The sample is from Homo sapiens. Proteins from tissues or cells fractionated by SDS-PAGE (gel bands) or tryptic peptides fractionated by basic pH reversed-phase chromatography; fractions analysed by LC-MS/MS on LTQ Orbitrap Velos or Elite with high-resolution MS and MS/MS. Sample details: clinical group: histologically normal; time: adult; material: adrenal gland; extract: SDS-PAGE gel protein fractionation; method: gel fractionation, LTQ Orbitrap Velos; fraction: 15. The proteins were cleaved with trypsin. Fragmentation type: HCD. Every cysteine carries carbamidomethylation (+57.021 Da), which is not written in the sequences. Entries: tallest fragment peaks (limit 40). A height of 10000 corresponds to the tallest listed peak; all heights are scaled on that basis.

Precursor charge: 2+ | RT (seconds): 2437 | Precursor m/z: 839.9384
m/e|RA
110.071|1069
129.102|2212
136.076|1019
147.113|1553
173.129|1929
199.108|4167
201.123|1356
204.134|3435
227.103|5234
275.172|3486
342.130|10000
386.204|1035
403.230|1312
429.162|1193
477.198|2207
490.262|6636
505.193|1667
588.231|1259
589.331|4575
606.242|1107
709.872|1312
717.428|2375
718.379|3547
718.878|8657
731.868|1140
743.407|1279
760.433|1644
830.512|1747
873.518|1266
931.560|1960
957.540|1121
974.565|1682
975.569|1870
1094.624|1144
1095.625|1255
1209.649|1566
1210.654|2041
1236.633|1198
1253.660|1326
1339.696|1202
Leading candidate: (+43.01)-LSPEDYTLKVSQAGK (prob. 99%)
Modified residues: carbamylation on the N-terminus; Intensity explained: 67%; Protein: Cathepsin D (CTSD, P07339); Organism: Homo sapiens; Precursor neutral mass: 1677.862 Da; Order taken from the database: L1-S2, P3-E4
Identified fragments: a1 (129.102), immonium Y (136.076), y1 (147.113), PE-28 internal (199.108), y2 (204.134), PE internal (227.103), y3 (275.172), PED internal (342.130), y4-17 (386.204), y4 (403.230), SPED internal (429.162), y5 (490.262), PEDY internal (505.193), y6 (589.331), PEDYT internal (606.242), y7 (717.428), y13(2+) (718.379), y8 (830.512), y9 (931.560), y10 (1094.624), y10+i (1095.625), y11 (1209.649), y11+i (1210.654)